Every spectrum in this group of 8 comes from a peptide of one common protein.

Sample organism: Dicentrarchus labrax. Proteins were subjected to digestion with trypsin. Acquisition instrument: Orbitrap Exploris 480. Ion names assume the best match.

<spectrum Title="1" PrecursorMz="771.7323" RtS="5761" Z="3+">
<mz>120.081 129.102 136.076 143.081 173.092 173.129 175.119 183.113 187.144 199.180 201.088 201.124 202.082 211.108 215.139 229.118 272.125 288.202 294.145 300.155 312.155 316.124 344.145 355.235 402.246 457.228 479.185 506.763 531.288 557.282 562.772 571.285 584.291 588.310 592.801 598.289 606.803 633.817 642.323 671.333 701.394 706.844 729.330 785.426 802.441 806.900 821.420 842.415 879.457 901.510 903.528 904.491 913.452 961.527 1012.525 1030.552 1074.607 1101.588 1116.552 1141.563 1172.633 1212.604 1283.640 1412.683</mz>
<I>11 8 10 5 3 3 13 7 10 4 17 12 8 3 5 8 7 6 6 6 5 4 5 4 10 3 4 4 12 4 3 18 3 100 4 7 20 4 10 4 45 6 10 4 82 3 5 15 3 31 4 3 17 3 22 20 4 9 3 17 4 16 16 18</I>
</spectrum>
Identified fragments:
175.119 → y1
288.202 → y2
402.246 → y3
531.288 → y4
588.310 → y5
701.394 → y6
802.441 → y7
901.510 → y8
1030.552 → y9
1101.588 → y10
1172.633 → y11
202.082 → b2
316.124 → b3
479.185 → b4
729.330 → b6
842.415 → b7
913.452 → b8
457.228 → b8^2
1012.525 → b9
506.763 → b9^2
1141.563 → b10
571.285 → b10^2
1212.604 → b11
606.803 → b11^2
1283.640 → b12
642.323 → b12^2
1412.683 → b13
706.844 → b13^2
806.900 → b15^2
562.772 → b10-NH3^2
598.289 → b11-NH3^2
143.081 → int. AA
173.092 → int. EA-CO
173.129 → int. VT-CO
183.113 → int. VT-H2O
187.144 → int. TL-CO
201.088 → int. EA
201.124 → int. VT
211.108 → int. VE-H2O
215.139 → int. TL
229.118 → int. VE
272.125 → int. EAA
300.155 → int. AVE
136.076 → immonium Y
Suggested sequence: SNNYIHIAVEAAEVTLGENLR (99%)

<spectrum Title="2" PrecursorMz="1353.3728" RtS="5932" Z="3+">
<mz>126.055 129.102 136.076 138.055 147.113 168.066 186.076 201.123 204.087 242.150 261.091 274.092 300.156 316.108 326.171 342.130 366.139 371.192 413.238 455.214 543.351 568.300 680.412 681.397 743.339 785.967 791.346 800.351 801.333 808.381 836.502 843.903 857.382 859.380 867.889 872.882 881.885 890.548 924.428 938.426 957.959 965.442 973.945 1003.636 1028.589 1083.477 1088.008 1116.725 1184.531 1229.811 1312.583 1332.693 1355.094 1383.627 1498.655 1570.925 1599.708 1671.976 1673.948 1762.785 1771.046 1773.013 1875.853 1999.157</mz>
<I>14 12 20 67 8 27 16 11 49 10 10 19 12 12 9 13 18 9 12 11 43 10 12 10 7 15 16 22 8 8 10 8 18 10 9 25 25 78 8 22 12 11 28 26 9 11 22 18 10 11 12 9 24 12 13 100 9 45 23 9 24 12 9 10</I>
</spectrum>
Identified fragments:
147.113 → y1
543.351 → y5
680.412 → y6
890.548 → y8
1003.636 → y9
1116.725 → y10
1229.811 → y11
1570.925 → y14
785.967 → y14^2
1671.976 → y15
836.502 → y15^2
1771.046 → y16
1999.157 → y18
261.091 → b2
857.382 → b7
1083.477 → b9
1184.531 → b10
1312.583 → b11
1383.627 → b12
1498.655 → b13
1599.708 → b14
800.351 → b14^2
1762.785 → b15
881.885 → b15^2
1875.853 → b16
938.426 → b16^2
973.945 → b17^2
1088.008 → b19^2
129.102 → y1-H2O
791.346 → b14-H2O^2
872.882 → b15-H2O^2
965.442 → b17-NH3^2
201.123 → int. VT
300.156 → int. AID
326.171 → int. EPV
342.130 → int. DPE
413.238 → int. IAID
455.214 → int. EPVE
568.300 → int. PEDII
136.076 → immonium Y
Suggested sequence: MEPVERDPETQADTYIAIDIVTPEDIILPLHPVSLK (99%)

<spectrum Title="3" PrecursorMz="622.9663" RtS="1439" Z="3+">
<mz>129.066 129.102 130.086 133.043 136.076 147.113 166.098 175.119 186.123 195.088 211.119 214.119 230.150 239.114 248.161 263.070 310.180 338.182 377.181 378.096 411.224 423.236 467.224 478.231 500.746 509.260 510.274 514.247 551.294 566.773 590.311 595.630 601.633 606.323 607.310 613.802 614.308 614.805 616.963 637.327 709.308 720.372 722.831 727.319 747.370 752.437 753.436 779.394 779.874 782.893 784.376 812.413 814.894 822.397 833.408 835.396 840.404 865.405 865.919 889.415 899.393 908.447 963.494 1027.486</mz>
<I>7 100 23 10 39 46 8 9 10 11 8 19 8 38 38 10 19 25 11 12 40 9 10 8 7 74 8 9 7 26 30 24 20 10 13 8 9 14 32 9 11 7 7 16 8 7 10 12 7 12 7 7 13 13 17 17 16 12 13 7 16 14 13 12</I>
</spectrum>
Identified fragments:
147.113 → y1
310.180 → y2
637.327 → y5
899.393 → y7
1027.486 → y8
514.247 → y8^2
722.831 → y12^2
814.894 → y14^2
239.114 → b2
423.236 → b4
727.319 → b7
840.404 → b8
129.102 → y1-H2O
130.086 → y1-NH3
720.372 → y6-CH4SO
835.396 → y7-CH4SO
963.494 → y8-CH4SO
782.893 → y14-CH4SO^2
709.308 → b7-H2O
822.397 → b8-H2O
211.119 → a2
812.413 → a8
601.633 → p-CH4SO^3
616.963 → p-H2O^3
133.043 → immonium C(cam)
136.076 → immonium Y
Suggested sequence: HTAIC(cam)SGIKDM(ox)AQQYK (99%)

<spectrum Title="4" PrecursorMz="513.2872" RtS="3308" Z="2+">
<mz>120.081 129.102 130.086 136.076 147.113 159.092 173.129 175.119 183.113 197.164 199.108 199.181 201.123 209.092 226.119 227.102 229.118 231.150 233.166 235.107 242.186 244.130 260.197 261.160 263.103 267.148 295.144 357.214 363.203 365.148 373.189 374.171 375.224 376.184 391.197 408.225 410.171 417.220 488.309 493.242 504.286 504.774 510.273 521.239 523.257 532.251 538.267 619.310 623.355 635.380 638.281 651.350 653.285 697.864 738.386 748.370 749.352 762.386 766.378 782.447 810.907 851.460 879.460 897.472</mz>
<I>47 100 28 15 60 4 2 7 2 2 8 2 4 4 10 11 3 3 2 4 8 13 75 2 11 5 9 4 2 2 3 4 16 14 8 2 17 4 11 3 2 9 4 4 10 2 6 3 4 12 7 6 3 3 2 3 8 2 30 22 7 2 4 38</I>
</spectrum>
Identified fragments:
147.113 → y1
260.197 → y2
375.224 → y3
488.309 → y4
635.380 → y5
782.447 → y6
897.472 → y7
244.130 → b2
391.197 → b3
538.267 → b4
651.350 → b5
766.378 → b6
879.460 → b7
129.102 → y1-H2O
130.086 → y1-NH3
242.186 → y2-H2O
357.214 → y3-H2O
226.119 → b2-H2O
227.102 → b2-NH3
373.189 → b3-H2O
374.171 → b3-NH3
521.239 → b4-NH3
748.370 → b6-H2O
749.352 → b6-NH3
363.203 → a3
510.273 → a4
623.355 → a5
738.386 → a6
504.286 → p-H2O^2
504.774 → p-NH3^2
201.123 → int. ID-CO
229.118 → int. ID
233.166 → int. FI-CO
235.107 → int. DF-CO
261.160 → int. FI
263.103 → int. DF
267.148 → int. FF-CO
295.144 → int. FF
410.171 → int. DFF
523.257 → int. DFFI
120.081 → immonium F
Suggested sequence: KDFFIDLK (99%)

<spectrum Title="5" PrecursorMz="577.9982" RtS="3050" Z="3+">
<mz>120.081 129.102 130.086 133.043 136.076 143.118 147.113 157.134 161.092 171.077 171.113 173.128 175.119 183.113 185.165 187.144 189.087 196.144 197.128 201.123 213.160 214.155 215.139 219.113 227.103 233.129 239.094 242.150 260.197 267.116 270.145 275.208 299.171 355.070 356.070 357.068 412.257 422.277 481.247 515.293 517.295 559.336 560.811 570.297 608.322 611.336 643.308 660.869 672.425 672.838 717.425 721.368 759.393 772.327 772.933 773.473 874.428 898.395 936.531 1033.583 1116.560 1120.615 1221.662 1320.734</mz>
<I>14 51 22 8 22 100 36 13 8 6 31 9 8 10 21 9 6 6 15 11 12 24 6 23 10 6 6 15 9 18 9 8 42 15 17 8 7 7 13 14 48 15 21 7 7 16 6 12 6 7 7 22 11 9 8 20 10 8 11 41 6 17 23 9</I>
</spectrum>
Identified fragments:
147.113 → y1
275.208 → y2
422.277 → y3
559.336 → y4
672.425 → y5
773.473 → y6
936.531 → y7
1033.583 → y8
517.295 → y8^2
1120.615 → y9
560.811 → y9^2
1221.662 → y10
611.336 → y10^2
1320.734 → y11
660.869 → y11^2
171.113 → b2
299.171 → b3
412.257 → b4
129.102 → y1-H2O
130.086 → y1-NH3
772.933 → y13-NH3^2
143.118 → a2
161.092 → int. TS-CO
171.077 → int. TS-H2O
173.128 → int. VT-CO
183.113 → int. VT-H2O
185.165 → int. IV-CO
187.144 → int. TI-CO
189.087 → int. TS
197.128 → int. TI-H2O
201.123 → int. VT
213.160 → int. IV
214.155 → int. IQ-CO
215.139 → int. TI
242.150 → int. IQ
120.081 → immonium F
136.076 → immonium Y
Suggested sequence: GIQIVTSPYTIHFKK (99%)

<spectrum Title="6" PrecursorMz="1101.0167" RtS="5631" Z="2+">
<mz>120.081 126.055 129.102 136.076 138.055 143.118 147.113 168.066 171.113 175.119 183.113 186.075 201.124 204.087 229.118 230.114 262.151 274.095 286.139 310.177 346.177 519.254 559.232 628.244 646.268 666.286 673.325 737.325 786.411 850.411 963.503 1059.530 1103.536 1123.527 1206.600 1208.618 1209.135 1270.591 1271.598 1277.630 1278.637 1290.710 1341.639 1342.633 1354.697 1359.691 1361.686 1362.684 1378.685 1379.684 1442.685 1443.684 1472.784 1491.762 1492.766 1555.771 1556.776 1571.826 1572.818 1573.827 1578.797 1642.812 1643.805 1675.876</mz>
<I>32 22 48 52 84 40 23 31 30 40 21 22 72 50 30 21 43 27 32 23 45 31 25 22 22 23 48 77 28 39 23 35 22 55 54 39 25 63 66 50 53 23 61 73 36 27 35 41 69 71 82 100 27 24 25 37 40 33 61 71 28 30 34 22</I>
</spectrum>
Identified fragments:
175.119 → y1
262.151 → y2
519.254 → y4
666.286 → y5
737.325 → y6
850.411 → y7
963.503 → y8
1123.527 → y9
1270.591 → y10
1341.639 → y11
1442.685 → y12
1555.771 → y13
1642.812 → y14
171.113 → b2
286.139 → b3
559.232 → b6
646.268 → b7
673.325 → y6-CH4SO
786.411 → y7-CH4SO
1059.530 → y9-CH4SO
1206.600 → y10-CH4SO
1277.630 → y11-CH4SO
1378.685 → y12-CH4SO
1491.762 → y13-CH4SO
1578.797 → y14-CH4SO
143.118 → a2
120.081 → immonium F
1271.598 → y10 13C
1278.637 → y11-CH4SO 13C
1342.633 → y11 13C
1379.684 → y12-CH4SO 13C
1443.684 → y12 13C
1492.766 → y13-CH4SO 13C
1556.776 → y13 13C
1643.805 → y14 13C
Suggested sequence: GLDSDASLTAFC(cam)LIAM(ox)QESR (99%)

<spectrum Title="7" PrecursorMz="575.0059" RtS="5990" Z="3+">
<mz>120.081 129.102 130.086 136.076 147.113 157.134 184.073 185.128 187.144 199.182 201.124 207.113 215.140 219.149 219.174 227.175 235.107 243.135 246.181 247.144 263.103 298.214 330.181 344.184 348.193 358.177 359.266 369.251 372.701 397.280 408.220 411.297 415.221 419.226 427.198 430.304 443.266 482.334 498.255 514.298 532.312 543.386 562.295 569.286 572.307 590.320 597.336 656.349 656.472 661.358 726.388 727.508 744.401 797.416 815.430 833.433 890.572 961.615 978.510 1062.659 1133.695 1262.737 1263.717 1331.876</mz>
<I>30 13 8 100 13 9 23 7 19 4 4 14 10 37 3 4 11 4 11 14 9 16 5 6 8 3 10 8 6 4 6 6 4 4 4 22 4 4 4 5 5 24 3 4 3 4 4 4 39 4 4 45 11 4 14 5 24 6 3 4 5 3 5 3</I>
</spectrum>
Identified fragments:
147.113 → y1
246.181 → y2
359.266 → y3
430.304 → y4
543.386 → y5
656.472 → y6
727.508 → y7
890.572 → y8
961.615 → y9
1062.659 → y10
1133.695 → y11
1262.737 → y12
247.144 → b2
348.193 → b3
590.320 → b5
661.358 → b6
129.102 → y1-H2O
130.086 → y1-NH3
330.181 → b3-H2O
443.266 → b4-H2O
572.307 → b5-H2O
744.401 → b7-H2O
815.430 → b8-H2O
219.149 → a2
157.134 → int. AL-CO
185.128 → int. AL
187.144 → int. TL-CO
199.182 → int. LL-CO
207.113 → int. AY-CO
215.140 → int. TL
227.175 → int. LL
235.107 → int. AY
243.135 → int. LE
298.214 → int. ALL
344.184 → int. TLE
369.251 → int. ALLA
397.280 → int. LALV
411.297 → int. LLAL
415.221 → int. TLEA
419.226 → int. AYAL
120.081 → immonium F
136.076 → immonium Y
Suggested sequence: VFTLEATAYALLALVK (99%)

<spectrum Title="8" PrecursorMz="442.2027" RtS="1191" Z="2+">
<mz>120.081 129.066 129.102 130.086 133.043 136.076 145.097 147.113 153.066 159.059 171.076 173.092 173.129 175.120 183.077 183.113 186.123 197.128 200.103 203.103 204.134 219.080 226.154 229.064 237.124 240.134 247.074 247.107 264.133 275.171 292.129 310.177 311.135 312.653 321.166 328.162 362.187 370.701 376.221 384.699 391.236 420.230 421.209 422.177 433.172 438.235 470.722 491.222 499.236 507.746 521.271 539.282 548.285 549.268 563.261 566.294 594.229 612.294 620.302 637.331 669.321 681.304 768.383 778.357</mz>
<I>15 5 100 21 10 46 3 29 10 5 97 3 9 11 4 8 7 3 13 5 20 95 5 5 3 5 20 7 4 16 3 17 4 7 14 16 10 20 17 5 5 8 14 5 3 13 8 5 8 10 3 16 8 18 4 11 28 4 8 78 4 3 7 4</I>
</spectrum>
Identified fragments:
147.113 → y1
310.177 → y2
438.235 → y3
566.294 → y4
637.331 → y5
247.074 → b2
129.102 → y1-H2O
130.086 → y1-NH3
421.209 → y3-NH3
548.285 → y4-H2O
549.268 → y4-NH3
620.302 → y5-NH3
229.064 → b2-H2O
219.080 → a2
328.162 → int. AQQ
491.222 → int. AQQY
136.076 → immonium Y
Suggested sequence: DMAQQYK (99%)

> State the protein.
Complement component c3-1 (C3, F8R8R0).